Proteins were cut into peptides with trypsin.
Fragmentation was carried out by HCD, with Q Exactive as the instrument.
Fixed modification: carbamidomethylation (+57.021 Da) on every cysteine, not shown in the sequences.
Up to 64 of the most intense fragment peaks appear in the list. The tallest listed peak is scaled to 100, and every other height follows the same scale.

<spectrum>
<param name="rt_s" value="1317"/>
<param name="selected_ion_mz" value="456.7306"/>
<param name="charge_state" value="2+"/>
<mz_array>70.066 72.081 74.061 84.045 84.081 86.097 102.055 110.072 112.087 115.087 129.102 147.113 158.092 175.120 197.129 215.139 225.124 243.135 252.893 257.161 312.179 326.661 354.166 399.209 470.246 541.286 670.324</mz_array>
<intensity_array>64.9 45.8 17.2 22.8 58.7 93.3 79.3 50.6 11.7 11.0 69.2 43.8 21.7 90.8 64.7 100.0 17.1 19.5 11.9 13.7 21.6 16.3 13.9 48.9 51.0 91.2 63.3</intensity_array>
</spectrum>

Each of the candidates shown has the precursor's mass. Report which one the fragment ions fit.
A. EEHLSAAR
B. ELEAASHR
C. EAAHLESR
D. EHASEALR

Candidate B: ELEAASHR. Matched b and y ion counts: 1 for A, 7 for B, 1 for C and 1 for D.

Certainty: confident
Fragment matches: imm(E-H2O) (84.045) | imm(L/I) (86.097) | a1 (102.055) | imm(H) (110.072) | imm(R-NH3) (112.087) | y1-NH3 (158.092) | y1 (175.120) | a2 (215.139) | b2-H2O (225.124) | b2 (243.135) | y2 (312.179) | y6-H2O^2 (326.661) | b3-H2O (354.166) | y3 (399.209) | y4 (470.246) | y5 (541.286) | y6 (670.324)